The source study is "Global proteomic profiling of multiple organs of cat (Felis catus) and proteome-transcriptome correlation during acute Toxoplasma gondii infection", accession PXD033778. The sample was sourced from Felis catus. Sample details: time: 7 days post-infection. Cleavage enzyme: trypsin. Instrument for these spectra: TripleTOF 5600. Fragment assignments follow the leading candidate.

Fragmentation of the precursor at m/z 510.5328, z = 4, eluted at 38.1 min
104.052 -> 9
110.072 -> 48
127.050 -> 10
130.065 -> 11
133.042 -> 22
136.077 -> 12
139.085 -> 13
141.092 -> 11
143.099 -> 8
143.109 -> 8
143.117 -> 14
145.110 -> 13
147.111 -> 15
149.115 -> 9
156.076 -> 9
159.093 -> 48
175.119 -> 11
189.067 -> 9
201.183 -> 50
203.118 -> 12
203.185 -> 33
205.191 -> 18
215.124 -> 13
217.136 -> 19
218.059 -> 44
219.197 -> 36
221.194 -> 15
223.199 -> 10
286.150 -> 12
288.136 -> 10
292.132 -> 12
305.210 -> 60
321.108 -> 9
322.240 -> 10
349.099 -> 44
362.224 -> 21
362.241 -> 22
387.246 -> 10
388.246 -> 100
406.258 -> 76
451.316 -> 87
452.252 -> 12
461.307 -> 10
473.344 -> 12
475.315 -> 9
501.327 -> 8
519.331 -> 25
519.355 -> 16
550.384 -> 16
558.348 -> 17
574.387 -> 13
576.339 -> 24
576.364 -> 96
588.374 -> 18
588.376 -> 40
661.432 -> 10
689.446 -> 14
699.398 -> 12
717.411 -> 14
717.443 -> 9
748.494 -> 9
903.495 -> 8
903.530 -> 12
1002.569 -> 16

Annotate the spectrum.
  451.316 y1 +K(itraq8)
  588.376 y2 +H
  717.411 y3 +E
  903.495 y4 +W
  452.252 y4(2+)
  1002.569 y5 +V
  406.258 b1 +(itraq8)-T
  576.364 b3 +LG
  689.446 b4 +L
  699.398 y3-H2O
  501.327 b2-H2O
  558.348 b3-H2O
  288.136 internal GMV
  349.099 internal C(cam)GM
  104.052 M immonium
  110.072 H immonium
  133.042 C(cam) immonium
  159.093 W immonium
  305.210 intact tag

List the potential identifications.
(itraq8)-TLGLC(cam)GMVWEHK(itraq8)
Reliability: very likely, 90%
Other possibilities: none in contention

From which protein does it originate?
Complement factor B (CFB, A0ABI7YSR0), residues 474 to 485.

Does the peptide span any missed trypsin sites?
Zero missed sites.

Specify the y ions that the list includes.
y1, y2, y3, y4 and y5.